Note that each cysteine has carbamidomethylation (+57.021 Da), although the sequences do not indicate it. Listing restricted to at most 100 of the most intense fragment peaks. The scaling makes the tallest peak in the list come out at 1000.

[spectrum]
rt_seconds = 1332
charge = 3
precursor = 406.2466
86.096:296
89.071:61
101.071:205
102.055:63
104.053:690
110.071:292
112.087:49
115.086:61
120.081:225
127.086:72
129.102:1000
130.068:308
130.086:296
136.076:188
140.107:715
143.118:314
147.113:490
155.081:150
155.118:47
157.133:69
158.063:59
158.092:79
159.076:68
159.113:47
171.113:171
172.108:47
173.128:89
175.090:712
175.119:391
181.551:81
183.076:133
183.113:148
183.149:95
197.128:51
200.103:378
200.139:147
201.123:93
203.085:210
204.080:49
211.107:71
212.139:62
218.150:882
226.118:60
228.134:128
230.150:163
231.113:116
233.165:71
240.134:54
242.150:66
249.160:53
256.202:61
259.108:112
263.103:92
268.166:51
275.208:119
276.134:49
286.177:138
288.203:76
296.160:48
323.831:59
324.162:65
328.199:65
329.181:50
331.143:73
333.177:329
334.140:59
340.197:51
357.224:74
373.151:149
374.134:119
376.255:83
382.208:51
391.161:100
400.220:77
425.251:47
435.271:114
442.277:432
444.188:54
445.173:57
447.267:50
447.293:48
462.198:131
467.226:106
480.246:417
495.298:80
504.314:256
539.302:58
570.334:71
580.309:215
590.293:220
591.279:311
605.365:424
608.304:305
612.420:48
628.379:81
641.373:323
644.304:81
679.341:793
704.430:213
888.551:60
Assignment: LNTK[Propionyl]VTGATKK
Assignment confidence: 0.90
Close rivals: n/a
Modifications: propionylation on K4
Error: -0.6 ppm
Precursor neutral mass: 1215.718 Da
Peak labels: 147.113 -> y1 | 275.208 -> y2 | 376.255 -> y3 | 447.293 -> y4 | 504.314 -> y5 | 605.365 -> y6 | 704.430 -> y7 | 888.551 -> y8 | 495.298 -> y9^2 | 228.134 -> b2 | 329.181 -> b3 | 129.102 -> y1-18 | 130.086 -> y1-17 | 211.107 -> b2-17 | 200.139 -> a2 | 86.096 -> immonium L/I

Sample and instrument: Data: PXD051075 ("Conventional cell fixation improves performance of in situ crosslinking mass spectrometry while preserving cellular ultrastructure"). Species listed for the study: Escherichia coli and Homo sapiens. Experimental condition: strain: A549; material: cells; treatment: no fixation; dose: 1 mM labeling reagent; time: 30 min labeling; medium: Ham's F-12K with 10% FBS. The protein sample was treated with trypsin for digestion. Fragmentation by HCD; spectra measured on Orbitrap Eclipse.